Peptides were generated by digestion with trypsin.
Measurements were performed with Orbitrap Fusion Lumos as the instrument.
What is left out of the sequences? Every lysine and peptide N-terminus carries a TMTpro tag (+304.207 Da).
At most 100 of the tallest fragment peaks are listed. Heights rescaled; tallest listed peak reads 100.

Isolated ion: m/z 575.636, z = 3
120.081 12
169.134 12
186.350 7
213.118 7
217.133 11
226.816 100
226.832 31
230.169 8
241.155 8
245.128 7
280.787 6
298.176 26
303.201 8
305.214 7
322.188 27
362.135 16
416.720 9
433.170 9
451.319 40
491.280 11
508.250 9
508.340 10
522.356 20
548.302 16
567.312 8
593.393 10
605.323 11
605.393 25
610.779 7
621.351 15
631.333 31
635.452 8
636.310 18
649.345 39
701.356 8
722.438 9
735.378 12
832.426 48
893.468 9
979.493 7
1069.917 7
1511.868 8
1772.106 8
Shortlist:
- GEGTPFPVQADFR, 99%
Theoretical neutral mass: 1723.8854 Da
Intensity explained: 38%
Cleavages seen: 9 of 12
Residues whose order the peaks leave open: G1-E2, A10-D11, F12-R13
Peaks accounted for:
  322.188 y2
  508.250 y4
  636.310 y5
  735.378 y6
  832.426 y7
  416.720 y7 2+
  979.493 y8
  491.280 b2
  548.302 b3
  649.345 b4
  893.468 b6
  631.333 b4-H2O
  621.351 a4
  120.081 imm. F
  305.214 cleaved tag